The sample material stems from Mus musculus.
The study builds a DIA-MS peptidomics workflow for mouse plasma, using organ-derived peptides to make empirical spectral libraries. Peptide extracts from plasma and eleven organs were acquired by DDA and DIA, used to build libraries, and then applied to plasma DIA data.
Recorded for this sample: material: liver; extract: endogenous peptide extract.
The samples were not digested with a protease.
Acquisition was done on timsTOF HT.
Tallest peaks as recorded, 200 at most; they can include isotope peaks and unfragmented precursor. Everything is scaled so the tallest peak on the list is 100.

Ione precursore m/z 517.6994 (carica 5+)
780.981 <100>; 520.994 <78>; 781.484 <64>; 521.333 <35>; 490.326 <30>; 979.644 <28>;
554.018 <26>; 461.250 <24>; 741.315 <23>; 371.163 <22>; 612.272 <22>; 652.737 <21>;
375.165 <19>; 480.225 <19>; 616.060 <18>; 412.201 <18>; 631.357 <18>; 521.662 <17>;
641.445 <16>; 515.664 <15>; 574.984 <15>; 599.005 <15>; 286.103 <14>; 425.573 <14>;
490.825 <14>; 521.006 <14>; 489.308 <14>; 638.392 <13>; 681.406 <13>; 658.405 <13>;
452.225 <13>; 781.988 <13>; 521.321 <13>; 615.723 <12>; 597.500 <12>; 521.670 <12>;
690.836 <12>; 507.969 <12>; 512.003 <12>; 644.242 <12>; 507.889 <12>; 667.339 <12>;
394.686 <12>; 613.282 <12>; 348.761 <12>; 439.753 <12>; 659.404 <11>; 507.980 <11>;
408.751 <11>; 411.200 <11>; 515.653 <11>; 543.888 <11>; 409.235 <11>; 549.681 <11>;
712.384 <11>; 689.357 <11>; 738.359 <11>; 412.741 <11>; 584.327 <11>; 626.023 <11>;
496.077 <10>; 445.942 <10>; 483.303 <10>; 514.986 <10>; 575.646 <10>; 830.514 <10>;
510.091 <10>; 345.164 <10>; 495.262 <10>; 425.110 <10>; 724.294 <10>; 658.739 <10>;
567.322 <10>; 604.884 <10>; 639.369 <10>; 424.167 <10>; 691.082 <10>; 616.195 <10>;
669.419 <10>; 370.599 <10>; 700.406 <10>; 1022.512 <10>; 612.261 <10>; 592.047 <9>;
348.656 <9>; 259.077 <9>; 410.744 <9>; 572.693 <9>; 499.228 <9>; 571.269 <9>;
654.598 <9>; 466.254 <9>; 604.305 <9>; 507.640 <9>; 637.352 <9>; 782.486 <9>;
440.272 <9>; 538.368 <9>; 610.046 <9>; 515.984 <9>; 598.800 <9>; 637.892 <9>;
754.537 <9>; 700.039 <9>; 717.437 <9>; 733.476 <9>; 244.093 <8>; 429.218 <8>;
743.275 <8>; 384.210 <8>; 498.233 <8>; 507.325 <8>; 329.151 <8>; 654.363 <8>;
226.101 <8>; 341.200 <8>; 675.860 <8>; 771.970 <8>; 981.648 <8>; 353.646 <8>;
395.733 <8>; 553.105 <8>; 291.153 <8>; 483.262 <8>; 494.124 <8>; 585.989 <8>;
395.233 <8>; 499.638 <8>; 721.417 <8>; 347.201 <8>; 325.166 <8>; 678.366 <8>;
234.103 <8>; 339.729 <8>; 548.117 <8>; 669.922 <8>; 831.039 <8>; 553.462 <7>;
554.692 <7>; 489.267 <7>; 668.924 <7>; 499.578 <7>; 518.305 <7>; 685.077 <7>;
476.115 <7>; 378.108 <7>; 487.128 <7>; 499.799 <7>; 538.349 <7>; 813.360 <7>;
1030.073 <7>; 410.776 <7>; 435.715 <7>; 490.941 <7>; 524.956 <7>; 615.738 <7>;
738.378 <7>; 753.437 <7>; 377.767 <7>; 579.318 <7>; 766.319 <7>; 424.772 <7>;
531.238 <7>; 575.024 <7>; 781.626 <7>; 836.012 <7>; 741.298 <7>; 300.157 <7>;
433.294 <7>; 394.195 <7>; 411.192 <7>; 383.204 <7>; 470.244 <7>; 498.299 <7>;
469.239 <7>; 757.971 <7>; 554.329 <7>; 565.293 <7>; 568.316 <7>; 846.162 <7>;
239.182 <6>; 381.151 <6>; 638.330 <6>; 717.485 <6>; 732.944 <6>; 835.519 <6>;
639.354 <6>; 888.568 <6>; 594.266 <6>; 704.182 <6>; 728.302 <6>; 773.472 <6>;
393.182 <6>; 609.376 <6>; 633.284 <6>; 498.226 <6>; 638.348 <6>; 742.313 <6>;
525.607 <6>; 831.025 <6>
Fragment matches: y5 (641.445) | y6 (754.537) | y6(2+) (377.767) | y8 (979.644) | y8(2+) (490.326) | y11(3+) (445.942) | y13(2+) (780.981) | y13(3+) (520.994) | y14(2+) (830.514) | y14(3+) (554.018) | y17(3+) (658.405) | b4 (411.200) | b5 (498.233) | b6 (612.272) | b7 (741.315) | b7(2+) (371.163) | b13(2+) (689.357) | y7-NH3(2+) (433.294) | y9-NH3(2+) (538.349) | y13-H2O(2+) (771.970) | b4-H2O (393.182) | b5-H2O (480.225) | b6-H2O (594.266) | b7-NH3 (724.294) | b14-NH3(2+) (738.359) | a4 (383.204) | int. PKQD (469.239) | y8(2+) M+1 (490.825) | y17(3+) M+1 (658.739) | b7 M+1 (742.313) | y13(2+) M+1 (781.484) | y13(2+) M+2 (781.988) | y13(2+) M+3 (782.486)
Top hit: HSSVSNEALVPKQDLPQIKRPLK
P(correct): 0.90
Formula: C114H194N34O34
Calculated monoisotopic mass: 2583.4497 Da
Taxon: Mus musculus
Observed mass: 2583.461 Da
Order taken from the database: H1-V4, A8-L9, P11-K12, D14-L15, P16-Q17, K19-K23